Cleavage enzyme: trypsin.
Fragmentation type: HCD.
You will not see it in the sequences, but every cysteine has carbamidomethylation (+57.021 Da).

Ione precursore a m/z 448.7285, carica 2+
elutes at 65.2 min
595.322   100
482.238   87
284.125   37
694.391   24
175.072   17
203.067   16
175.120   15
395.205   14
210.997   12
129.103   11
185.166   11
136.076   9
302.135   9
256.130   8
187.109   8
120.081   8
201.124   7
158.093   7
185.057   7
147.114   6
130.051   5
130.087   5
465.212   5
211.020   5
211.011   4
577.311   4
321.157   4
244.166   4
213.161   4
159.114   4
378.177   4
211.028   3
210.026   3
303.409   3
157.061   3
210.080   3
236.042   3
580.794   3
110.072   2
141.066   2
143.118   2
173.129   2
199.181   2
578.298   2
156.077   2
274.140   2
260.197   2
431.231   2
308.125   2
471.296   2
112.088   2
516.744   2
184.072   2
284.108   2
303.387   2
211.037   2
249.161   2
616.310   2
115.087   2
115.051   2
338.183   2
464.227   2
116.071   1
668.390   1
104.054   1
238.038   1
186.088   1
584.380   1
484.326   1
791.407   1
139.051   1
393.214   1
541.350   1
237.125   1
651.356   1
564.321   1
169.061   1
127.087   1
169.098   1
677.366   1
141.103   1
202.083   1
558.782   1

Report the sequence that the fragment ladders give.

The uncharged mass of the precursor at m/z 448.7285 (2+) is 895.442 Da.

The y ladder begins at 19.018 (water plus a proton) and is read from the C-terminus:
y1 175.120: +156.102 = R
y2 338.183: +163.063 = Y
y3 395.205: +57.022 = G
y4 482.238: +87.033 = S
y5 595.322: +113.084 = L/I
y6 694.391: +99.069 = V
Gap from the last y ion to MH+: 202.06 = tentatively A + M, or D + S, order unknown

Reading from the N-terminal end, the b series starts at a proton (1.007):
b2 203.067: +202.060 = tentatively A + M, or D + S, order unknown
b3 302.135: +99.068 = V

Combined: {202.060}VLSGYR. These steps give only the mass of each gap. L = Leu or Ile.

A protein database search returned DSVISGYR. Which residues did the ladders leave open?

202.060: DS, 202.059 by calculation
Its calculated mass is 895.440 Da, and the precursor gives 895.442.

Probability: 99%
Assigned peaks:
R-NH3 immonium 112.088
Y immonium 136.076
y1-NH3 158.093
internal SV-CO 159.114
internal SV-H2O 169.098
internal IS-CO 173.129
a2 175.072
y1 175.120
b2-H2O 185.057
internal VI-CO 185.166
internal SV 187.109
internal IS 201.124
b2 203.067
internal VI 213.161
a3 274.140
b3-H2O 284.125
b3 302.135
internal SGY 308.125
y2-NH3 321.157
y2 338.183
y3-NH3 378.177
y3 395.205
y4-H2O 464.227
y4-NH3 465.212
y4 482.238
y5-H2O 577.311
y5-NH3 578.298
y5 595.322
y6-NH3 677.366
y6 694.391